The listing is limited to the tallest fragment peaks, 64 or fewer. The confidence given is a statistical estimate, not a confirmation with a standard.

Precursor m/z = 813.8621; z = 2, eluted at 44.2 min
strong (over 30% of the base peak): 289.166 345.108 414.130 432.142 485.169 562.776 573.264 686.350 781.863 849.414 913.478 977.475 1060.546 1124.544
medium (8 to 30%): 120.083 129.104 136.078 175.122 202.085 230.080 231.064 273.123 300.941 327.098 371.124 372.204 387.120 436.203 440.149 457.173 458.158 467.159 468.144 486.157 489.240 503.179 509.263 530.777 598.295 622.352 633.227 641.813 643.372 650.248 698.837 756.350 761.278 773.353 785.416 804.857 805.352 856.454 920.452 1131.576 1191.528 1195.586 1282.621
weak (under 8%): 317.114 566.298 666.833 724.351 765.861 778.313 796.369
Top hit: DDNSAFGAYLHM(+15.99)GGR, firm, 99%
Modifications: oxidation on M12
Chemical formula: C68H99N21O24S
Monoisotopic mass: 1625.6893 Da
Backbone bonds with an ion: 13 of 14
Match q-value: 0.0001
Species: Carnobacterium maltaromaticum
Neutral mass: 1625.710 Da
Marked peaks: 120.08 is immonium F, 136.08 is immonium Y, 175.12 is y1, 202.09 is int. NS, 230.08 is int. DN, 231.06 is b2, 273.12 is int. NSA, 289.17 is y3, 317.11 is a3, 327.10 is b3-H2O, 345.11 is b3, 372.20 is y4-CH4SO, 414.13 is b4-H2O, 432.14 is b4, 436.20 is y4, 485.17 is b5-H2O, 486.16 is b5-NH3, 489.24 is y9++, 503.18 is b5, 509.26 is y5-CH4SO, 530.78 is y10-CH4SO++, 562.78 is y10++, 566.30 is y11-CH4SO++, 573.26 is y5, 598.30 is y11++, 622.35 is y6-CH4SO, 633.23 is b6-NH3, 641.81 is y12++, 650.25 is b6, 666.83 is y13-CH4SO++, 686.35 is y6, 698.84 is y13++, 724.35 is y14-CH4SO++, 756.35 is y14++, 761.28 is b8-NH3, 778.31 is b8, 781.86 is parent-CH4SO++, 785.42 is y7-CH4SO, 804.86 is parent-H2O++, 805.35 is parent-NH3++, 849.41 is y7, 856.45 is y8-CH4SO, 913.48 is y9-CH4SO, 920.45 is y8, 977.48 is y9, 1060.55 is y10-CH4SO, 1124.54 is y10, 1191.53 is b11, 1195.59 is y11, 1282.62 is y12

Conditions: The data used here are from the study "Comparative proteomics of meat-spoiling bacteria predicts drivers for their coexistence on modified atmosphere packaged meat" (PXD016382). Digestion: trypsin. Fragmentation was carried out by HCD, with Q Exactive HF-X as the instrument.